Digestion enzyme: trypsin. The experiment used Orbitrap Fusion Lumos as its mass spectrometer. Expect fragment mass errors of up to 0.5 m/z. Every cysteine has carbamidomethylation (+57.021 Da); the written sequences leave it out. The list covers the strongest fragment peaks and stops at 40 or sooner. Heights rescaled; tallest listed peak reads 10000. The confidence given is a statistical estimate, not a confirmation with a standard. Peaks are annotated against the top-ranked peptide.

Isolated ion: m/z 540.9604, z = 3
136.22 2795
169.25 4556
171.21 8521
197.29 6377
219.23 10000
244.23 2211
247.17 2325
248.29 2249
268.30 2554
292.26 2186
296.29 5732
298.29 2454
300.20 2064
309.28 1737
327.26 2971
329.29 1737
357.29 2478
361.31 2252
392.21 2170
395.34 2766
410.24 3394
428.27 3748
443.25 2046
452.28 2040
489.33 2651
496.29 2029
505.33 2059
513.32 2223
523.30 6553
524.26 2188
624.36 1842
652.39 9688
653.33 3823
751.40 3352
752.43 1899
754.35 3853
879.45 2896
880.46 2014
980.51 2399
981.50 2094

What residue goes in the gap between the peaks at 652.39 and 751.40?
For a gap of 99.01, the match is valine (V), with residue mass 99.07.

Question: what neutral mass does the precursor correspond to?
Subtract 1.00728 from the m/z and multiply the result by 3: 1619.859 Da.

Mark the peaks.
{"136.22": "Y immonium", "219.23": "a2", "247.17": "b2", "361.31": "y3", "443.25": "b4", "489.33": "y4", "652.39": "y5", "653.33": "y5 isotope", "751.40": "y6", "752.43": "y6 isotope", "879.45": "y8", "880.46": "y8 isotope", "980.51": "y9"}

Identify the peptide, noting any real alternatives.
{"DMPVVVTGAVYQLTK": "99%"}

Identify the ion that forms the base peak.
The signal at m/z 219.23 corresponds to a2, namely the first 2 residues (DM), charge 1+, minus CO.

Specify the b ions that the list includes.
b2 and b4.

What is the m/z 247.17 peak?
The signal at m/z 247.17 is annotated b2: the first 2 residues (DM), charge 1+.